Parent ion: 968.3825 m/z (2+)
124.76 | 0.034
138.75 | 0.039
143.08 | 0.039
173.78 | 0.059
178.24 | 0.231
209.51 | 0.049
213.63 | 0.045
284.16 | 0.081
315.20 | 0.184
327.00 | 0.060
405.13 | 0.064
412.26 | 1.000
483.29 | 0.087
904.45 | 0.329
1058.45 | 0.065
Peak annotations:
315.20 y3
412.26 y4
143.08 b2
405.13 internal SSDD
Possible peptides:
1) AASSDDSDESDEDEAPPAK (confidence 90%)
Modifications: none
Chemical formula: C75H114N20O40
Theoretical neutral mass: 1934.7501 Da
Precursor error: +0.2 ppm
Matched intensity: 54%
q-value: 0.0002
Protein: Nucleolar protein dao-5 isoform X1 (LOC113495465, A0A7E5VNZ1)
Neutral mass: 1934.750 Da

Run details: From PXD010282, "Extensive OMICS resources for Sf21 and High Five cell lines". Organisms in this study: Spodoptera frugiperda and Trichoplusia ni. Recorded for this sample: strain: High Five; material: cells; extract: tryptic peptides, high pH reversed-phase prefractionated; method: MaxQuant Andromeda peak list, HCD FTMS. Peptides were generated by digestion with trypsin. Note that fragments of known charge are reported as if singly charged.